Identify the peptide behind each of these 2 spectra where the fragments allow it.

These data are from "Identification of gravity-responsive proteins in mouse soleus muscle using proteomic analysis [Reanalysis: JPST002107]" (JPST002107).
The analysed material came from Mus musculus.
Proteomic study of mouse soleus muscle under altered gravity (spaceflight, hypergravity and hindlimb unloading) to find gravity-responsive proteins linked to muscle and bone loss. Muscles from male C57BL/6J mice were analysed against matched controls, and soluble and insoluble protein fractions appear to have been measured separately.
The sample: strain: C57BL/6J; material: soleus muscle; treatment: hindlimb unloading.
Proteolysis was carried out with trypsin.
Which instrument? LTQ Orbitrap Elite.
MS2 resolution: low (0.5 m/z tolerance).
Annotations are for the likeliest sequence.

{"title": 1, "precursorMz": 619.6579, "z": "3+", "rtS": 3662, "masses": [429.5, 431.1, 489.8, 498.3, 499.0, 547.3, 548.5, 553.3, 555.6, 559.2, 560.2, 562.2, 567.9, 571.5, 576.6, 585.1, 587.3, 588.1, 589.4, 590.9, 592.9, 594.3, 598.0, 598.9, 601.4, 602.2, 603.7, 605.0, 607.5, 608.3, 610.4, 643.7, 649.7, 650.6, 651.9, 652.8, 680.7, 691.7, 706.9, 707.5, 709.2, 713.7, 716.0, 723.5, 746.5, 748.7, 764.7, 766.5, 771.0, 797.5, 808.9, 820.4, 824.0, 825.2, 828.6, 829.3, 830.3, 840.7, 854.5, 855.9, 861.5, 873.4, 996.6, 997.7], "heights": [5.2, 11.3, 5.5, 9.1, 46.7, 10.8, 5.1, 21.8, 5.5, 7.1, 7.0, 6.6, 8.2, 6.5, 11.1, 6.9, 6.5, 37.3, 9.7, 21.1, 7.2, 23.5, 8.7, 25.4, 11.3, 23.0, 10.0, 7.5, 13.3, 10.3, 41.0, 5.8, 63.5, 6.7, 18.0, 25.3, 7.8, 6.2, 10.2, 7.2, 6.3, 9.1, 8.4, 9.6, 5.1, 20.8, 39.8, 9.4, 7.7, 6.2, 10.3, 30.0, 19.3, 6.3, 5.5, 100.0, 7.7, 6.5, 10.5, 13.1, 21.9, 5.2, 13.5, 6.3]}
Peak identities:
- 723.5: y6
- 649.7: y11 2+
- 764.7: y13 2+ +DD
- 829.3: y14 2+ +E
- 553.3: y14 3+
- 590.9: y15 3+ +L
- 499.0: b9 2+
- 567.9: b10 2+ +H
- 771.0: b13 2+ +FMQ
- 855.9: b15 2+ +VA
- 706.9: b12 2+ or y12 2+
Top candidate: SLEDDPKLVHFMQVAK
Estimated confidence: almost certain

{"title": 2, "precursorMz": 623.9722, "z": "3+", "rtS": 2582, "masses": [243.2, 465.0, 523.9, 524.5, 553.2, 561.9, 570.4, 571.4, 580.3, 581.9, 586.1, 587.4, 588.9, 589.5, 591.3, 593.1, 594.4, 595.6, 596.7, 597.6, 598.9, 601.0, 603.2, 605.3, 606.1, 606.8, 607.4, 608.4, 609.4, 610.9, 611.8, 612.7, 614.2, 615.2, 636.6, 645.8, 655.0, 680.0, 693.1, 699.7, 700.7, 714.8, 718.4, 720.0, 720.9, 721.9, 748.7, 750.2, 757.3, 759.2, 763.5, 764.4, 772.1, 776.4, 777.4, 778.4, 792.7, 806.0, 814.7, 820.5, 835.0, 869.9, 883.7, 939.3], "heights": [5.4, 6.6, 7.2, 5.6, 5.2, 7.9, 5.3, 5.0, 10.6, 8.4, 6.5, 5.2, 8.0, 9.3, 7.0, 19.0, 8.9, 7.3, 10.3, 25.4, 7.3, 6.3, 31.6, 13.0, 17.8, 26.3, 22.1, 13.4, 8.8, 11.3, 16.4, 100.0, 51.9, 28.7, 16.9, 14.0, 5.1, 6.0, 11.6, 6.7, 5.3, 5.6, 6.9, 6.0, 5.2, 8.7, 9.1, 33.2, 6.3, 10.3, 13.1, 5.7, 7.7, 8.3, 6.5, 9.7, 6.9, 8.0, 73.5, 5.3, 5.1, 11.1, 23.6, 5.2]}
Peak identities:
- 594.4: y5
- 593.1: y10 2+
- 636.6: y11 2+ +S
- 693.1: y12 2+ +I
- 750.2: y13 2+ +N
- 814.7: y14 2+ +E
- 243.2: b2 +NQ
Top candidate: NQENISSVLYKENM[+15.9949]GK
Estimated confidence: about even
Next best: NQENLSSVLYKENM[+15.9949]GK, about even
Mass alone cannot separate the I and L versions.